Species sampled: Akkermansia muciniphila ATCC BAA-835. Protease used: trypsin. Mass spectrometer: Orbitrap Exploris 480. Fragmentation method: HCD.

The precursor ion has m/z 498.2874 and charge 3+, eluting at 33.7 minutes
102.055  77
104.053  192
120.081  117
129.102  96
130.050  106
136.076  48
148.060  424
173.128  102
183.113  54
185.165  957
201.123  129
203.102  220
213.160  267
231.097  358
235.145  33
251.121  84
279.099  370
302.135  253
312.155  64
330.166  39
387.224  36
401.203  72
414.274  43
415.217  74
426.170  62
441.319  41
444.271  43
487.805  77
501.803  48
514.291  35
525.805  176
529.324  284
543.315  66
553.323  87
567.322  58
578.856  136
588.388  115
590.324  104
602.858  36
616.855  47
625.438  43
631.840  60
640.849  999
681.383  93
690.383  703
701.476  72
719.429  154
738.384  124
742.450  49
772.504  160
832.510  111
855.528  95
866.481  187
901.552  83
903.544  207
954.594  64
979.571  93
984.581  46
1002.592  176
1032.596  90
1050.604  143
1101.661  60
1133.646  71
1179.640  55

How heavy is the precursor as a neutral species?
It comes to 1491.840 Da, via (m/z − 1.00728) × 3.

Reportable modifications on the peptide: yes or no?
Modifications to report: none.

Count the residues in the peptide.
The peptide is 13 residues long.

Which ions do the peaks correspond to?
imm(E) = 102.055 | imm(M) = 104.053 | imm(F) = 120.081 | y1-H2O = 130.050 | y1 = 148.060 | int VT-CO = 173.128 | int VT-H2O = 183.113 | a2 = 185.165 | int VT = 201.123 | int TE-CO = 203.102 | b2 = 213.160 | int TE = 231.097 | y2 = 279.099 | int TEA = 302.135 | int VTE-H2O = 312.155 | int VTE = 330.166 | int VTEA = 401.203 | int TEAL = 415.217 | y3 = 426.170 | int ALKK = 441.319 | b5 = 514.291 | y9++ = 525.805 | y10++ = 590.324 | y11-H2O++ = 631.840 | y11++ = 640.849 | y12-H2O++ = 681.383 | y12++ = 690.383 | y6 = 738.384 | y7 = 866.481 | b9 = 954.594 | y8 = 979.571 | y9-H2O = 1032.596 | y9 = 1050.604 | y10 = 1179.640

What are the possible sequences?
IVTEALKKALFME, probability 99%